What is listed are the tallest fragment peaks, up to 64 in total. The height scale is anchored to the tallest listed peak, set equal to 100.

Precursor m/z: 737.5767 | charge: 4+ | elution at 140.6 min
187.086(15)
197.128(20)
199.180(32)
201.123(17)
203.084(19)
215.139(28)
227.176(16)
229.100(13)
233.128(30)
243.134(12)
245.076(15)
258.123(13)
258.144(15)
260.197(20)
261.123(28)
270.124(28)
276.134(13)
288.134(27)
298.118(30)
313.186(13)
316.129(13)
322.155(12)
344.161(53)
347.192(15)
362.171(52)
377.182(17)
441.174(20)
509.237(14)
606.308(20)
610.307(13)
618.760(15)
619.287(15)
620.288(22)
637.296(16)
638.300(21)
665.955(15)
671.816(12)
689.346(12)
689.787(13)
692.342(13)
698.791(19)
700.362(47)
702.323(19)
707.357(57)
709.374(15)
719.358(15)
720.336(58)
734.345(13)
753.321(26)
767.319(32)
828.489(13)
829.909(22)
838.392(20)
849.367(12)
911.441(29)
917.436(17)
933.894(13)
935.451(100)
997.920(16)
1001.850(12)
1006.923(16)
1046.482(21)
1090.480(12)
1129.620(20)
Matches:
1. EWAMEHGATHYTHWFQPMTGTTAEK | 90%
PTMs: none | Backbone bonds with an ion: 6 of 24 | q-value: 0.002 | Protein match: Glutamine synthetase (glnA, Q8KCK4) | Location: 59-83 | Order not fixed by the main ion series: E1-W2, A3-Q16, G20-T22, A23-K25
Identified fragments: 258.144 y2-H2O | 288.134 a2 | 298.118 b2-H2O | 316.129 b2 | 347.192 y3 | 606.308 y6 | 689.346 y7-H2O | 698.791 b12-H2O^2 | 707.357 y7 | 767.319 b13-H2O^2 | 838.392 y8 | 917.436 y9-H2O | 933.894 b15-H2O^2 | 935.451 y9 | 997.920 b16-H2O^2 | 1006.923 b16^2 | 1046.482 y10-NH3

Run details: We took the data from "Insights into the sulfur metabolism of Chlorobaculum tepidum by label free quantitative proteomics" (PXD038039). Sample organism: Chlorobaculum tepidum TLS. Recorded for this sample: material: whole cell lysate; time: 20 hours post incubation. Digestion protease: trypsin. Fragmentation | HCD.